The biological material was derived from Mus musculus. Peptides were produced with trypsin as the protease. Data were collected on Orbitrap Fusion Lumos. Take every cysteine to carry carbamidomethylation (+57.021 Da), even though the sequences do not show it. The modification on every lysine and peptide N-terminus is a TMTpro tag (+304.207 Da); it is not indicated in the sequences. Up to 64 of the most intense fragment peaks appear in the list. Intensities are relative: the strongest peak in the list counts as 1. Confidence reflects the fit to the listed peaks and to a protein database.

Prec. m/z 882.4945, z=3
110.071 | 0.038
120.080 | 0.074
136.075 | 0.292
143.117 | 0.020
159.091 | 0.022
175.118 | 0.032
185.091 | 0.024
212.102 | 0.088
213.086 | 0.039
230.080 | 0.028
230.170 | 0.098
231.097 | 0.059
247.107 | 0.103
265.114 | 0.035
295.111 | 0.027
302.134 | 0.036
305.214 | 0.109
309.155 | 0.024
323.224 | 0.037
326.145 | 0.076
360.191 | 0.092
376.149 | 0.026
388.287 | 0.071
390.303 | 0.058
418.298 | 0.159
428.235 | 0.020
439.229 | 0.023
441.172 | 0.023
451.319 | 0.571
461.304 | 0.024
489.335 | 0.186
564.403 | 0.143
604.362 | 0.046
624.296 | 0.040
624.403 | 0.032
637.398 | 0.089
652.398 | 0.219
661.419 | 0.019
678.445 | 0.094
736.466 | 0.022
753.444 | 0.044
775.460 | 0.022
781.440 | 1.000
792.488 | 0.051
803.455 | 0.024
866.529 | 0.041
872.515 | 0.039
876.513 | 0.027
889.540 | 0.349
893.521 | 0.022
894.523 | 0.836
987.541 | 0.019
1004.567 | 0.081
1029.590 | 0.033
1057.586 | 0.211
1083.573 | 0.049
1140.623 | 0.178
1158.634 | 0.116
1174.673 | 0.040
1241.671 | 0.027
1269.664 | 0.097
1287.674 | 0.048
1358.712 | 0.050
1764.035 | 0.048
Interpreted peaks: 451.319 y1; 564.403 y2; 678.445 y3; 792.488 y4; 889.540 y5; 1004.567 y6; 1174.673 y8; 418.298 b1; 489.335 b2; 652.398 b3; 781.440 b4; 894.523 b5; 1057.586 b6; 1158.634 b7; 1287.674 b8; 1358.712 b9; 661.419 y3-NH3; 775.460 y4-NH3; 872.515 y5-NH3; 987.541 y6-NH3; 876.513 b5-H2O; 1140.623 b7-H2O; 1269.664 b8-H2O; 390.303 a1; 624.403 a3; 753.444 a4; 866.529 a5; 1029.590 a6; 185.091 int DP-CO; 212.102 int PN; 213.086 int DP; 231.097 int TE; 302.134 int TEA; 326.145 int PNN; 439.229 int PNNI; 441.172 int DPNN; 136.075 imm Y; 305.214 whole tag
Putative peptide: LAYELYTEALGIDPNNIK
Match confidence: 99%
Chemical formula: C109[13C]14H195N23[15N]4O36; Share of listed intensity explained: 83%; Bond coverage: 16 of 17; Protein: DnaJ homolog subfamily C member 7 (Dnajc7, Q9QYI3); Residues: 274-291; Taxon: Mus musculus; Neutral mass: 2644.462 Da